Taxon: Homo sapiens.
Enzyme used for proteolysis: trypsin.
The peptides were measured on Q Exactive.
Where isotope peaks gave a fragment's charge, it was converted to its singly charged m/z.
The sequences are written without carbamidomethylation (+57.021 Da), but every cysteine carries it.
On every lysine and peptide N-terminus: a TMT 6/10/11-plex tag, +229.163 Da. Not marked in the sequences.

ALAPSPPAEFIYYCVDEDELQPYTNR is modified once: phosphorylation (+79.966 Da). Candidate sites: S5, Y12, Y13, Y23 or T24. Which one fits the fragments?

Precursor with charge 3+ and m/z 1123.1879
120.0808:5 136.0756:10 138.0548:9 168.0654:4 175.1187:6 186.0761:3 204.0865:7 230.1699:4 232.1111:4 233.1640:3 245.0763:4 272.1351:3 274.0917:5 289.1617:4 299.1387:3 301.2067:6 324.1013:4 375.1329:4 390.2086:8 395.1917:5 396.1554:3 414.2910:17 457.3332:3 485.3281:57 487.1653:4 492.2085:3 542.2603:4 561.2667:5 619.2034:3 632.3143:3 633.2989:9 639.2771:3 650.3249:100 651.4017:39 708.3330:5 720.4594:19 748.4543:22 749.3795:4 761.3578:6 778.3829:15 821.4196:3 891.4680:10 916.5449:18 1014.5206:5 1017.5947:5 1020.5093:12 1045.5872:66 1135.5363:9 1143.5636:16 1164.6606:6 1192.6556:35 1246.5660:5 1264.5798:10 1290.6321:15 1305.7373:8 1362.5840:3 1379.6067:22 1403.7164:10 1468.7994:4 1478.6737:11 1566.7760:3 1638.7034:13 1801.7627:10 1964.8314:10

The ion evidence from b9 at 1143.5636, b10 at 1290.6321 and b11 at 1403.7164 matches a modified S5 and not a modification on Y12. When tested against b9 at 1143.5636, b10 at 1290.6321 and b11 at 1403.7164, the placement at S5 holds and the placement at Y13 does not. Judged by y5 at 650.3249, b9 at 1143.5636 and y11 at 1379.6067, the fit is to S5 and not to Y23. The peptide is ALAPS[+79.9663]PPAEFIYYCVDEDELQPYTNR; the site is S5.

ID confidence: near certain, 99%
Fragment assignments:
120.0808: immonium F
136.0756: immonium Y
175.1187: y1
230.1699: cleaved tag
245.0763: int. DE
272.1351: y2-NH3
289.1617: y2
301.2067: b1
324.1013: int. YC
375.1329: int. CVD
390.2086: y3
395.1917: int. PPAE
414.2910: b2
457.3332: a3
485.3281: b3
487.1653: int. YYC
542.2603: int. PPAEF
632.3143: y5-H2O
633.2989: y5-NH3
650.3249: y5
651.4017: b5-H3PO4
748.4543: b6-H3PO4
749.3795: b5
761.3578: y6-NH3
778.3829: y6
891.4680: y7
916.5449: b8-H3PO4
1014.5206: b8
1020.5093: y8
1045.5872: b9-H3PO4
1135.5363: y9
1143.5636: b9
1192.6556: b10-H3PO4
1246.5660: y10-H2O
1264.5798: y10
1290.6321: b10
1305.7373: b11-H3PO4
1362.5840: y11-NH3
1379.6067: y11
1403.7164: b11
1468.7994: b12-H3PO4
1478.6737: y12
1566.7760: b12
1638.7034: y13
1801.7627: y14
1964.8314: y15